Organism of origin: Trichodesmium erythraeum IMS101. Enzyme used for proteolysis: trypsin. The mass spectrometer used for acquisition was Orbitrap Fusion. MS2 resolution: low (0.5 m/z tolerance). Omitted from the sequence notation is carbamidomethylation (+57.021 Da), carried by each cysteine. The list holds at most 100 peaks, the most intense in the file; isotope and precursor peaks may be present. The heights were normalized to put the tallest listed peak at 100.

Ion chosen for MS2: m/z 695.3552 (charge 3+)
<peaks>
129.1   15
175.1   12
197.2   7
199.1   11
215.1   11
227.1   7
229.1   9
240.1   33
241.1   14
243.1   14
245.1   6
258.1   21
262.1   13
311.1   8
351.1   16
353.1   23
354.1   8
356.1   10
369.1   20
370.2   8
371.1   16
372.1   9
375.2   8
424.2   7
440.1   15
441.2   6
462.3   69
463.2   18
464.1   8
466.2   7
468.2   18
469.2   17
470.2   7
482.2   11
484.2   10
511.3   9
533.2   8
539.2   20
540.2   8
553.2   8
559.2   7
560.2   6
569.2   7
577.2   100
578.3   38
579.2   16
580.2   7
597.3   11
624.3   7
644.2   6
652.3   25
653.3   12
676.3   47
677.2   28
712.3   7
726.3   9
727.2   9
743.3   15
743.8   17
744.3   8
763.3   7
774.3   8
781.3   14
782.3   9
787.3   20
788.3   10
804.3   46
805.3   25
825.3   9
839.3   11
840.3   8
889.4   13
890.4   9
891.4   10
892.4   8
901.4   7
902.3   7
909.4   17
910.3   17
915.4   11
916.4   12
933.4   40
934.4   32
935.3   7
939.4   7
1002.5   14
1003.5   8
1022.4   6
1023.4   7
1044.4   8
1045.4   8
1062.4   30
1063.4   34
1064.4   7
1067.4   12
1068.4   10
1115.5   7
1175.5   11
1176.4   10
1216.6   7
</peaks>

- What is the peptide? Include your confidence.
  (-17.03)-QKEVALEQLEEQVDSLSR
Probability correct: 99%

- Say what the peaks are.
  175.1 y1 | 240.1 b2 | 245.1 y2-NH3 | 262.1 y2 | 351.1 b3-H2O | 369.1 b3 | 375.2 y3 | 440.1 a4 | 462.3 y4 | 463.2 y4+i | 468.2 b4 | 511.3 a5 | 539.2 b5 | 540.2 b5+i | 559.2 y5-H2O | 577.2 y5 | 578.3 y5+i | 624.3 a6 | 652.3 b6 or y11^2 | 676.3 y6 | 763.3 b7-H2O | 781.3 b7 | 782.3 b7+i | 787.3 y7-NH3 | 788.3 y7-NH3+i | 804.3 y7 | 805.3 y7+i | 891.4 b8-H2O | 909.4 b8 | 915.4 y8-H2O | 916.4 y8-NH3 | 933.4 y8 | 1022.4 b9 | 1044.4 y9-H2O | 1045.4 y9-NH3 | 1062.4 y9 | 1175.5 y10 | 1176.4 y10+i